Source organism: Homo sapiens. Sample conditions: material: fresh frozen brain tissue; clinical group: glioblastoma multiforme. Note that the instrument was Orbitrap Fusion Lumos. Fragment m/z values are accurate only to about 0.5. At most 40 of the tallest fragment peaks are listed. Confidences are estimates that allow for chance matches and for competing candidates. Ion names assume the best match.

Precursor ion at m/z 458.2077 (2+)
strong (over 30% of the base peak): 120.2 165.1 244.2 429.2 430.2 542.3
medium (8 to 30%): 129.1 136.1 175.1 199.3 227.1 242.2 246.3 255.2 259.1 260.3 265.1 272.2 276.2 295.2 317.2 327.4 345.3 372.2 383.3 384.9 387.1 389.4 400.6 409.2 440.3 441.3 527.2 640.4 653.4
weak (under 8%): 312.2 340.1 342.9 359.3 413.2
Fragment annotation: 175.1 [y1 +R], 246.3 [y2 +A], 413.2 [y3 +S[Phospho]], 527.2 [y5 +GG], 640.4 [y6 +L], 384.9 [y7++ +Q], 276.2 [b2 +FQ], 389.4 [b3 +L], 429.2 [y5-H3PO4], 542.3 [y6-H3PO4], 259.1 [b2-NH3], 372.2 [b3-NH3 or y4-H3PO4]
First choice: FQLGGS[Phospho]AR (confidence 99%)
PTMs: phosphorylation on S6; Matched intensity: 39%; Backbone bonds with an ion: 6 of 7